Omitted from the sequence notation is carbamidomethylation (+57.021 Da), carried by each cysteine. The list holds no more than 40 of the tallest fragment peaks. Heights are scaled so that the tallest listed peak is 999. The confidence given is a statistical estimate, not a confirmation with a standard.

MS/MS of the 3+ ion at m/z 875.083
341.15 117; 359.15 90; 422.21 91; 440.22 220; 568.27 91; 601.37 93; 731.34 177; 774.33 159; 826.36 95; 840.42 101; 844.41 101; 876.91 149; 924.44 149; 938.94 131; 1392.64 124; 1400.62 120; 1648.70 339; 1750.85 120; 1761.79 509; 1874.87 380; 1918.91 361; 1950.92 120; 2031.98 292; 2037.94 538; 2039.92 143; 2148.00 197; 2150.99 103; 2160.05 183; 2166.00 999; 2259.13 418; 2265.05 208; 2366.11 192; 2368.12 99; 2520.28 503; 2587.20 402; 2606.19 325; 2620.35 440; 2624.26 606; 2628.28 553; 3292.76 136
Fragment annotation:
  341.15 b3-H2O+
  359.15 b3+
  440.22 b4-H2O+
  568.27 b5-H2O+
  731.34 b6-H2O+
  774.33 y12++
  844.41 b7-H2O+
  1400.62 y11+
  1648.70 y13+
  1761.79 y14+
  1874.87 y15+
  2037.94 y16+
  2148.00 y17-H2O+
  2166.00 y17+
  2265.05 y18+
  2366.11 y19+
Likeliest peptide: EQTVQYILTM(+15.99)VDDM(+15.99)LQENHQR, highly likely
PTMs: oxidation on M10 and oxidation on M14
Theoretical neutral mass: 2622.2054 Da
Backbone bonds with an ion: 9 of 20
Species: Mus musculus
Residues the ladder does not order: E1-Q2, V11-R21

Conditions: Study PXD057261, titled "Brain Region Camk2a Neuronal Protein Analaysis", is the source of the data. The sample was taken from Mus musculus. Brain tissue sonicated in urea/SDS lysis buffer, lipid and nucleic acid removal, pre-clearing, enrichment of azide-labelled proteins on DBCO agarose beads, digestion, desalting; nanoElute C18 25 cm, 32 min gradient, timsTOF Pro DDA-PASEF. Conditions of this sample: extract: BONCAT-labelled protein enrichment (DBCO beads). Digestion enzyme: trypsin. MS/MS acquired on timsTOF Pro.